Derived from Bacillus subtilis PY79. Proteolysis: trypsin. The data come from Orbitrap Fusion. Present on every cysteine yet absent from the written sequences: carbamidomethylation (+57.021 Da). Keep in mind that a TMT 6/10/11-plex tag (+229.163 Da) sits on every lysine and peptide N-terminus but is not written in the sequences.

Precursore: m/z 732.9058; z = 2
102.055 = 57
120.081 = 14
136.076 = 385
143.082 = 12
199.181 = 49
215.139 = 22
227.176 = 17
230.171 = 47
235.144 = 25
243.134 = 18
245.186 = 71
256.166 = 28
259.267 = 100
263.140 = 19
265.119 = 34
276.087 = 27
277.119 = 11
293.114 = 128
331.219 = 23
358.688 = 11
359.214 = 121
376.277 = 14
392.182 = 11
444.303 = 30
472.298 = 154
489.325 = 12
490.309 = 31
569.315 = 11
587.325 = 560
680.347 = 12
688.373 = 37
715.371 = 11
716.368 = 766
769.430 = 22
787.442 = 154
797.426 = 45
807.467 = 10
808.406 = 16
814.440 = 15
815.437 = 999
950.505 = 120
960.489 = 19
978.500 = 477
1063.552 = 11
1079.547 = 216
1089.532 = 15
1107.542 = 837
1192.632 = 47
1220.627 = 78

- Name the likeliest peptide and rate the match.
  ELN[Deamidated]EVYELLL - 99%

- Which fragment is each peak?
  {"y_2": 245.186, "b_1": 359.214, "b_2": 472.298, "b_3": 587.325, "b_4": 716.368, "b_5": 815.437, "b_6": 978.500, "b_7": 1107.542, "b_8": 1220.627, "y_2-H2O": 227.176, "b_3-H2O": 569.315, "b_5-H2O": 797.426, "b_6-H2O": 960.489, "b_7-H2O": 1089.532, "a_1": 331.219, "a_2": 444.303, "a_4": 688.373, "a_5": 787.442, "a_6": 950.505, "a_7": 1079.547, "a_8": 1192.632, "internal EL-CO": 215.139, "internal VY-CO": 235.144, "internal EL": 243.134, "internal VY": 263.140, "internal YE-CO": 265.119, "internal YE": 293.114, "internal EVY": 392.182, "immonium E": 102.055, "immonium Y": 136.076, "cleaved tag": 230.171}

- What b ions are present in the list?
  b1, b2, b3, b4, b5, b6, b7 and b8.

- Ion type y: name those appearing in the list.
  y2.